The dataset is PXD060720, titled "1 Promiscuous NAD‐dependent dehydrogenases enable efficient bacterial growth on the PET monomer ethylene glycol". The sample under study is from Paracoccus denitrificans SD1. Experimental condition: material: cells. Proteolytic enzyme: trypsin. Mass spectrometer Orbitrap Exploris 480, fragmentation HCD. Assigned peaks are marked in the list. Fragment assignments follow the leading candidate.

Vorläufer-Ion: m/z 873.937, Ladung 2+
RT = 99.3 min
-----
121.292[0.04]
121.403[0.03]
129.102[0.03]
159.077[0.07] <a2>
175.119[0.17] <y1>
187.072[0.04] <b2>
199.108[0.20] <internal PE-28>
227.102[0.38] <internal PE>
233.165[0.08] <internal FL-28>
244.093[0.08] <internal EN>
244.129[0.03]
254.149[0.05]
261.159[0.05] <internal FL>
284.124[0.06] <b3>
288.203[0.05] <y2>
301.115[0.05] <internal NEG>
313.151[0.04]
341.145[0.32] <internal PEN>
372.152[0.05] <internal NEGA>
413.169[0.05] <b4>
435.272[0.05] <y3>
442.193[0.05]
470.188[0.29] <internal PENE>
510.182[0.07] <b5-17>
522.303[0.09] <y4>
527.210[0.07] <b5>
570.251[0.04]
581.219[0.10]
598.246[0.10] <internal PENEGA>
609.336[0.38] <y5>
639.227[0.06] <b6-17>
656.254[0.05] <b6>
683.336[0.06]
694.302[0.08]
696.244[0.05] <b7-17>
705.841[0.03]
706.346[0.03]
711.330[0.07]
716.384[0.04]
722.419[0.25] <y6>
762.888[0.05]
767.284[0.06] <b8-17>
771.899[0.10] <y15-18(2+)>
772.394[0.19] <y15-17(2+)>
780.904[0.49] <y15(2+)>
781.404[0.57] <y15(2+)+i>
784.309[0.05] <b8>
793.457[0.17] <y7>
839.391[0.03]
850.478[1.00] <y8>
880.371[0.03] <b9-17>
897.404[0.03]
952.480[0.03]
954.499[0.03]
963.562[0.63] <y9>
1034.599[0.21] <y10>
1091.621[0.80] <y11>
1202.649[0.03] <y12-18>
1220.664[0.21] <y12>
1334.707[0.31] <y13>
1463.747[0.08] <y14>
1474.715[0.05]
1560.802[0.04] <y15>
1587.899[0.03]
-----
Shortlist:
1) DAPENEGALGAISSFLR	0.99
Chemical formula: C75H119N21O27
Calculated mass: 1745.8584 Da
Matched intensity: 89%
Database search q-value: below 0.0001
Organism: Paracoccus denitrificans